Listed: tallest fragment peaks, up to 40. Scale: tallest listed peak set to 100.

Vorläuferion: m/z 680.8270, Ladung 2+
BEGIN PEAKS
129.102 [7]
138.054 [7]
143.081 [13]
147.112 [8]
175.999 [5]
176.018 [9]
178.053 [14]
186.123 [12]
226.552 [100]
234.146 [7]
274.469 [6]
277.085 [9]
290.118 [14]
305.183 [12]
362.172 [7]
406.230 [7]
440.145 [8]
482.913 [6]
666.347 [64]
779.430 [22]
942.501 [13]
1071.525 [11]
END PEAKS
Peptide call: AAM[Oxidation]EYLPYTASK (confidence 99%)
Monoisotopic mass: 1359.6381 Da
Precursor error: +1.0 ppm
Cleavages seen: 9 of 11
Protein: Polyamine aminopropyltransferase (speE, A0A172T3N7)
Residues: 126-137
Fragment matches: y(6) at 666.35; y(7) at 779.43; b(3) at 290.12; b(2) at 143.08; y(8) at 942.50; y(3) at 305.18; y(9) at 1071.53; int M[Oxidation]E at 277.09; y(1) at 147.11; y(2) at 234.15; y(1)-H2O at 129.10; int PYT at 362.17; y(4) at 406.23

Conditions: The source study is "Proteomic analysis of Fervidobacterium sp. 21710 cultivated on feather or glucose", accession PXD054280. The enzyme used for digestion was trypsin. The spectra were recorded on Orbitrap Exploris 480.